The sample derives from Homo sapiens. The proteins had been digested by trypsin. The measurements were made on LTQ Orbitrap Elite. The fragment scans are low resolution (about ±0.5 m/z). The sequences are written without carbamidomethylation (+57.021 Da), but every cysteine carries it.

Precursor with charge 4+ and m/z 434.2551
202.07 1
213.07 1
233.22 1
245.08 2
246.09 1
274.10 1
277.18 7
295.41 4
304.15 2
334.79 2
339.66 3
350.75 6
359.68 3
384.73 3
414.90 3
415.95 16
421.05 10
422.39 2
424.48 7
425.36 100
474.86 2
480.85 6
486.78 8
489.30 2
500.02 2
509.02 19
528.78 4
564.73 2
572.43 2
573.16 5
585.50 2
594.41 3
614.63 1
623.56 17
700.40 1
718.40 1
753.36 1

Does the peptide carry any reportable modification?
Modified: yes (a heavy SILAC label on R1, a SILAC label on K10 and a SILAC label on K14).

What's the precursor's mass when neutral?
Neutral mass: 1732.991 Da; formula: (m/z − 1.00728) × 4.

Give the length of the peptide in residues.
14 residues long.

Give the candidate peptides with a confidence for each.
R[Label:13C(6)]NPDTQWITK[Label:2H(4)]PVHK[Label:2H(4)]
Confidence in the match: 99%

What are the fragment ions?
277.18 = b(2)+, 339.66 = y(8)+++, 415.95 = y(7)++, 486.78 = y(12)+++, 489.30 = b(4)+, 509.02 = y(8)++, 623.56 = y(10)++

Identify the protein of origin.
Large ribosomal subunit protein eL15 (RPL15, P61313), residues 144 to 157.

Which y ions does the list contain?
y7, y8, y10 and y12.

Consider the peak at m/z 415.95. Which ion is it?
That's y(7)++ at m/z 415.95, in other words the last 7 residues (ITKPVHK), charge 2+.